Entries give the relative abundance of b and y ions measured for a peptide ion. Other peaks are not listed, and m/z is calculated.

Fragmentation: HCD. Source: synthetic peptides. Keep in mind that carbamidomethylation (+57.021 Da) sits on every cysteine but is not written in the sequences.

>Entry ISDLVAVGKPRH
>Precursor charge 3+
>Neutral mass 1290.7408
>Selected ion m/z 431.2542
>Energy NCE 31
156.077 450 y1
201.123 350 b2
269.166 10 y4++
297.677 30 y5++
312.178 30 y2
316.150 690 b3
347.211 120 y6++
382.730 320 y7++
409.231 430 y3
429.234 10 b4
432.264 330 y8++
488.806 180 y9++
537.326 110 y4
546.320 280 y10++
589.836 920 y11++
594.347 1000 y5
693.415 460 y6
764.453 900 y7
863.521 180 y8
//

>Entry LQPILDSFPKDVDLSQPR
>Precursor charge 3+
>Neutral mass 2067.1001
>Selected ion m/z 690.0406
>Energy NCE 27
242.150 190 b2
577.812 30 y10++
600.346 30 y5
694.862 30 y12++
752.376 40 y13++
808.918 120 y14++
814.442 10 y7
865.460 40 y15++
913.986 1000 y16++
914.498 730 b8
929.469 10 y8
1154.616 60 y10
//

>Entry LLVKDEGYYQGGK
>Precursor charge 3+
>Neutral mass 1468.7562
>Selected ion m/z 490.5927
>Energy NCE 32
147.113 100 y1
195.111 10 y4++
204.134 130 y2
227.175 330 b2
261.156 600 y3
276.642 60 y5++
326.244 30 b3
358.174 10 y6++
389.214 340 y4
552.278 700 y5
569.366 30 b5
572.767 1000 y10++
622.301 500 y11++
678.843 210 y12++
698.408 20 b6
715.341 130 y6
755.430 160 b7
772.362 300 y7
901.405 220 y8
918.493 70 b8
1016.432 780 y9
1144.527 150 y10
//

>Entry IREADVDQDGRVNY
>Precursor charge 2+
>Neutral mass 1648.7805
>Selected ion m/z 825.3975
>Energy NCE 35
182.081 111 y1
270.192 111 b2
296.124 74 y2
399.235 111 b3
470.272 37 b4
585.299 852 b5
608.315 1000 y5
628.305 259 b11++
677.839 37 b12++
684.367 148 b6
723.342 74 y6
734.861 148 b13++
768.856 74 y13++
799.394 778 b7
851.401 519 y7
927.453 74 b8
966.428 148 y8
1042.480 519 b9
1065.496 407 y9
1099.501 74 b10
1180.523 111 y10
1251.560 74 y11
1380.603 148 y12
//

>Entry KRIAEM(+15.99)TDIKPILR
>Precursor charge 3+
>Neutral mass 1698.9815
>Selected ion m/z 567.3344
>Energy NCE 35
175.119 190 y1
249.674 60 y4++
285.203 20 b2
288.203 40 y2
313.721 60 y5++
370.263 40 y6++
373.205 20 b6++
401.287 30 y3
423.729 10 b7++
427.777 20 y7++
469.325 20 b4
478.300 20 y8++
481.242 110 b8++
498.340 1000 y4
598.367 50 b5
601.832 10 b10++
626.435 200 y5
739.519 70 y6
745.403 20 b6
854.546 50 y7
955.594 20 y8
961.477 130 b8
1074.561 30 b9
//

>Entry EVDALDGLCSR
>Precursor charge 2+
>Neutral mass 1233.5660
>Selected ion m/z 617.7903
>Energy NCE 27
175.119 20 y1
229.118 150 b2
262.151 60 y2
344.145 100 b3
410.703 30 y7++
415.182 170 b4
422.182 190 y3
528.266 30 b5
535.266 60 y4
592.287 500 y5
643.293 10 b6
707.314 1000 y6
820.398 400 y7
891.435 160 y8
1006.462 480 y9
//

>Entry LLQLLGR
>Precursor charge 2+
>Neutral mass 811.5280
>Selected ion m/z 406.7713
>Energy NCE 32
175.119 110 y1
227.175 150 b2
232.140 200 y2
345.224 270 y3
355.234 110 b3
458.309 540 y4
586.367 1000 y5
699.451 210 y6
//

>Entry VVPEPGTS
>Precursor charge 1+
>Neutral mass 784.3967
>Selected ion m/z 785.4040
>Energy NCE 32
199.144 20 b2
207.098 40 y2
264.119 20 y3
361.172 1000 y4
490.214 20 y5
587.267 240 y6
686.336 10 y7
//

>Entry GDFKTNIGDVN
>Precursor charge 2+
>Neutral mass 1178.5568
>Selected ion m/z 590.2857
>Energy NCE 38
133.061 1000 y1
173.056 80 b2
232.129 170 y2
320.124 30 b3
388.701 20 b7++
404.178 10 y4
448.219 60 b4
549.267 90 b5
663.310 200 b6
776.394 180 b7
833.415 20 b8
860.447 10 y8
948.442 170 b9
//

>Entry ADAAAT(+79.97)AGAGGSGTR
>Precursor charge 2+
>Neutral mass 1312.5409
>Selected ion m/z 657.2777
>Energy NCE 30
175.119 20 y1
187.071 110 b2
258.108 430 b3
329.146 270 b4
333.188 30 y3
400.183 120 b5
420.220 20 y4
477.242 50 y5
528.727 20 y12++
534.263 280 y6
564.246 10 y13++
605.300 170 y7
662.322 1000 y8
733.359 320 y9
914.373 70 y10
985.410 90 y11
1056.447 40 y12
//

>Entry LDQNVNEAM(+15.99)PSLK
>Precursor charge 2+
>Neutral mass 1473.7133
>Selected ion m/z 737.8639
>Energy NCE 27
147.113 80 y1
229.118 120 b2
260.197 50 y2
347.229 40 y3
357.177 200 b3
444.282 1000 y4
471.220 240 b4
570.288 300 b5
591.317 210 y5
623.808 140 y11++
662.354 330 y6
681.322 20 y12++
684.331 30 b6
791.397 220 y7
813.374 40 b7
884.411 30 b8
905.440 980 y8
1004.508 240 y9
1031.446 60 b9
1118.551 240 y10
1246.610 20 y11
1361.637 20 y12
//

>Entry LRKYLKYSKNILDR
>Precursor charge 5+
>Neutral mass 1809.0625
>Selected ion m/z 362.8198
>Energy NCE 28
175.119 470 y1
202.119 20 y3++
268.181 20 b6+++
270.192 30 b2
281.179 40 b4++
290.146 1000 y2
322.536 20 b7+++
337.721 40 b5++
379.730 10 y6++
394.245 60 b9+++
398.287 70 b3
401.769 160 b6++
403.230 470 y3
423.246 50 y7++
432.259 290 b10+++
469.954 50 b11+++
483.300 50 b7++
504.777 30 y8++
516.314 60 y4
526.816 40 b8++
561.351 40 b4
590.864 120 b9++
625.367 10 y10++
630.357 60 y5
647.885 70 b10++
674.435 60 b5
802.530 20 b6
//

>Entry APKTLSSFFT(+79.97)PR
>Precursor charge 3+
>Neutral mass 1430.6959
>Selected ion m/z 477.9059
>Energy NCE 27
169.097 70 b2
175.119 60 y1
272.172 980 y2
297.192 30 b3
300.631 260 y4++
343.198 30 b7++
374.165 240 y5++
398.240 50 b4
453.186 190 y3
511.324 130 b5
598.356 170 b6
600.254 1000 y4
680.837 140 y11++
685.388 470 b7
747.323 320 y5
832.456 140 b8
834.355 150 y6
//